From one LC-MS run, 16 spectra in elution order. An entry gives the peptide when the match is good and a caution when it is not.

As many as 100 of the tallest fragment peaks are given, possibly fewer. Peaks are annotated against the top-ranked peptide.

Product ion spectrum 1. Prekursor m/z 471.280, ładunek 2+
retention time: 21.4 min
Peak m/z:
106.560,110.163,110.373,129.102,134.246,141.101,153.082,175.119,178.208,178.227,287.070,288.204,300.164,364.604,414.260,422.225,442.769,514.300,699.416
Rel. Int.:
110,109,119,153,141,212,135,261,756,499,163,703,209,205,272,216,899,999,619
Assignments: 175.119 (y1), 288.204 (y2), 300.164 (b2), 514.300 (y4), 699.416 (y6)
Best candidate: K(+114.04)GKPELR
Confidence: fairly confident
Other contenders: n/a
PTMs: a diglycine remnant of ubiquitin on K1
Calculated monoisotopic mass: 940.5454 Da
Observed mass: 940.545 Da

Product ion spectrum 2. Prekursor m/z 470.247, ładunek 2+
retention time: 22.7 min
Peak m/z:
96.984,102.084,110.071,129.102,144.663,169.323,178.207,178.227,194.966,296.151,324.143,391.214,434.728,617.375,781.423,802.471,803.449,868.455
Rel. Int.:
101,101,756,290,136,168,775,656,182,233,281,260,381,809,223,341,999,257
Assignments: no assignments
Best candidate: none found
Observed mass: 938.479 Da

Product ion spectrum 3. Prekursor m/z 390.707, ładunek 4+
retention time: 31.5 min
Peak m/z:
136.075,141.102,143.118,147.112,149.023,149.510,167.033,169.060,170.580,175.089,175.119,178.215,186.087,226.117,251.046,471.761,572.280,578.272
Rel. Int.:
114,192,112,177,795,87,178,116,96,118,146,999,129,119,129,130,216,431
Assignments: no assignments
Best candidate: unidentified
Observed mass: 1558.799 Da

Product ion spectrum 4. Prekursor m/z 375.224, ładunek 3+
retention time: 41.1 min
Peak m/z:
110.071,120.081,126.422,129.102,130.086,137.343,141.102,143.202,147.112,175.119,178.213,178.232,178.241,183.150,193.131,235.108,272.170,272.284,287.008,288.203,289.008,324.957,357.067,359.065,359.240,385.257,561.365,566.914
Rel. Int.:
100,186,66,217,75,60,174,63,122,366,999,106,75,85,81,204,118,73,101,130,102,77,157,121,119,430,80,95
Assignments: 120.081 (b2-18^2), 175.119 (y1), 193.131 (y3^2), 288.203 (y2), 385.257 (y3)
Best candidate: KQAGPASVPLR
Confidence: tentative
Other contenders: n/a
Observed mass: 1122.650 Da

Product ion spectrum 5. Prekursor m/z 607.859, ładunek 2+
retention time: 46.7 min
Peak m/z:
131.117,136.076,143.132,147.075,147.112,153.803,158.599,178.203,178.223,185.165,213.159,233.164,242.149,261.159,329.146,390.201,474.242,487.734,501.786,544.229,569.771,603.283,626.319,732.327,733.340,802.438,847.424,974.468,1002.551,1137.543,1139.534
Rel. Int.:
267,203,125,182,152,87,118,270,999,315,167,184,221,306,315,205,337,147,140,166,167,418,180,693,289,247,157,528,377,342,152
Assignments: no assignments
Best candidate: none found
Observed mass: 1213.703 Da

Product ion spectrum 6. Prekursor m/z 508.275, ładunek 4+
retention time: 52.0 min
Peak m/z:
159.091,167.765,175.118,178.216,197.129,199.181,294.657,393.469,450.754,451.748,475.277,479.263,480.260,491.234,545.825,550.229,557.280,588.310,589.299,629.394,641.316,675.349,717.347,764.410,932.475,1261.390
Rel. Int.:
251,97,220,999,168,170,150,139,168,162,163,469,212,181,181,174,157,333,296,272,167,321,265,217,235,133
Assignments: no assignments
Best candidate: not identified
Observed mass: 2029.071 Da

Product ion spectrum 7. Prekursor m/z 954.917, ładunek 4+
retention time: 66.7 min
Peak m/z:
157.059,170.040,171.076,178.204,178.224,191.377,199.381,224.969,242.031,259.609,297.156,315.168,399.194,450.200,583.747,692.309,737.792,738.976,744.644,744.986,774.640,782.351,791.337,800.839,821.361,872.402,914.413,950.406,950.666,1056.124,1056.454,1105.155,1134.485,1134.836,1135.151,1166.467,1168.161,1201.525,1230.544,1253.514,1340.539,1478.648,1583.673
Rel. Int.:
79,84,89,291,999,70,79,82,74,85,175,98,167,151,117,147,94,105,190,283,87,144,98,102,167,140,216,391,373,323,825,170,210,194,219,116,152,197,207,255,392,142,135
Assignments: no assignments
Best candidate: no reliable match
Observed mass: 3815.639 Da

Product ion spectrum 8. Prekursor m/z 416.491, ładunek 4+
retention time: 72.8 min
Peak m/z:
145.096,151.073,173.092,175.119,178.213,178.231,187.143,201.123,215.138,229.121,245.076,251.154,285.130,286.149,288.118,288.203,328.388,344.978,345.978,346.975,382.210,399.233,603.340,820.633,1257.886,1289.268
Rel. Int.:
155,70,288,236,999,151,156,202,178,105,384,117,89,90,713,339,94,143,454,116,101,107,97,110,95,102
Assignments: no assignments
Best candidate: unknown
Observed mass: 1661.935 Da

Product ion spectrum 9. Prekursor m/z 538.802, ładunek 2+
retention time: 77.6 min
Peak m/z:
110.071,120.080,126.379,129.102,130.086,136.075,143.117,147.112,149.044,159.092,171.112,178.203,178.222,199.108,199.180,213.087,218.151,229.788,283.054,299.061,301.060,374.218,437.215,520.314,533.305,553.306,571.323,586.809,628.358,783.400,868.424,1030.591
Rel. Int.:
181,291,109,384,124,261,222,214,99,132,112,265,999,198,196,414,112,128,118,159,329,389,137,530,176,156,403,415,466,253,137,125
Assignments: no assignments
Best candidate: no confident match
Observed mass: 1075.589 Da

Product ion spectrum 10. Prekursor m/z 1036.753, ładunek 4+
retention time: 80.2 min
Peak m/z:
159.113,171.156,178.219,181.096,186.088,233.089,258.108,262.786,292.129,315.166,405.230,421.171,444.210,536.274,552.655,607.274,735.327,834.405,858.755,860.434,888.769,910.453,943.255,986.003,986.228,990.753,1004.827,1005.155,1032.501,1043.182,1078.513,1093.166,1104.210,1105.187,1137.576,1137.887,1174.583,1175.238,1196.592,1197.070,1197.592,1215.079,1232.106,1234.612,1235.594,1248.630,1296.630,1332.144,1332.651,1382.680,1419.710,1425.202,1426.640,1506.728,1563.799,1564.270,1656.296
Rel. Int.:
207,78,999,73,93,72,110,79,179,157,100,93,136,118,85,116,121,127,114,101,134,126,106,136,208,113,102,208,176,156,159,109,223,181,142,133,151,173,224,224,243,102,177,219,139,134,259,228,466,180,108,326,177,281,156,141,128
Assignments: no assignments
Best candidate: none found
Observed mass: 4142.983 Da

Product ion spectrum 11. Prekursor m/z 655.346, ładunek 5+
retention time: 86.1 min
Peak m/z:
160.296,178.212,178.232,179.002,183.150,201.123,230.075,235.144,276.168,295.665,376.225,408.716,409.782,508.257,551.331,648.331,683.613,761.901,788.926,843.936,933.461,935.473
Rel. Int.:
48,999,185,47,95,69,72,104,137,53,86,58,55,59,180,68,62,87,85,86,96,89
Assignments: 230.075 (b2), 276.168 (y5^2), 551.331 (y5), 648.331 (y12^2)
Best candidate: DNSILPPLDKEK(+114.04)GETLLSPLVMC(+57.02)GPHGLK
Confidence: doubtful
Other contenders: DNSILPPLDK(+114.04)EKGETLLSPLVMC(+57.02)GPHGLK (doubtful)
The fragments leave the site open.
Observed mass: 3271.694 Da

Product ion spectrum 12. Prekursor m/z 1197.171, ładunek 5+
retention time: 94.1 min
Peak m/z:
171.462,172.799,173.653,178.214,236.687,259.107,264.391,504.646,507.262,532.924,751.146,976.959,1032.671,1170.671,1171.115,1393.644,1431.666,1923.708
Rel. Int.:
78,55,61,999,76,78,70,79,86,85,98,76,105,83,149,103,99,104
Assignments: no assignments
Best candidate: unassigned
Observed mass: 5980.819 Da

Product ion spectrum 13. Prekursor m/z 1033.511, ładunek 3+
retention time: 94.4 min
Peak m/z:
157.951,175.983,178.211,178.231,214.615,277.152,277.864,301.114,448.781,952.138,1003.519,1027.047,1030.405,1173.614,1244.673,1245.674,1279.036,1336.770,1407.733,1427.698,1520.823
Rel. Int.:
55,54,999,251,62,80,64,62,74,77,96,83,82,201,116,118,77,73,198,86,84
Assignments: no assignments
Best candidate: no reliable match
Observed mass: 3097.511 Da

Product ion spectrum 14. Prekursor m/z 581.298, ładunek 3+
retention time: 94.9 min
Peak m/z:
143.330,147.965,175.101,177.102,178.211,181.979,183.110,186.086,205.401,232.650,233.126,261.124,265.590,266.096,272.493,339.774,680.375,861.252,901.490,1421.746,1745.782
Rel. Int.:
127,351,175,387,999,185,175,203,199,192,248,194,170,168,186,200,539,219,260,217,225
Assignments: no assignments
Best candidate: no confident match
Observed mass: 1740.872 Da

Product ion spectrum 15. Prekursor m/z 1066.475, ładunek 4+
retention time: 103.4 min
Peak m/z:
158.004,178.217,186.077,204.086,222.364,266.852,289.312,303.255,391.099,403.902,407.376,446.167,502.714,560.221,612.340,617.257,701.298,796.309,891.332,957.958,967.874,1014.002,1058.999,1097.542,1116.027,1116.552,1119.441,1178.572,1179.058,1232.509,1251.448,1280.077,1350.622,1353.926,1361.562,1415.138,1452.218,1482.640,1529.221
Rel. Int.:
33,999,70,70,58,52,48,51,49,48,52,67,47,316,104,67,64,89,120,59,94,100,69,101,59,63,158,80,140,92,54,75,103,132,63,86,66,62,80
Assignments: no assignments
Best candidate: unknown
Observed mass: 4261.871 Da

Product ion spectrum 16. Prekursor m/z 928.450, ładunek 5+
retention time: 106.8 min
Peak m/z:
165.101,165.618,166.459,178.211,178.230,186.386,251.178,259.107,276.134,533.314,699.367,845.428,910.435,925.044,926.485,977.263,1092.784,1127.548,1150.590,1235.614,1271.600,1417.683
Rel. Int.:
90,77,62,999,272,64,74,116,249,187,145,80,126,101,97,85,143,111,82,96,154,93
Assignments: no assignments
Best candidate: not identified
Observed mass: 4637.214 Da

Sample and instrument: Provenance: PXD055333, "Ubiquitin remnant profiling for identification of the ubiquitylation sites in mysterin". The sample under study is from Homo sapiens. Recorded for this sample: strain: HEK293T; material: cells; genotype: mysterin wild type overexpression; extract: K-ε-GG ubiquitin remnant peptide enrichment. The protease here was trypsin. Acquired on Orbitrap Fusion Lumos with HCD.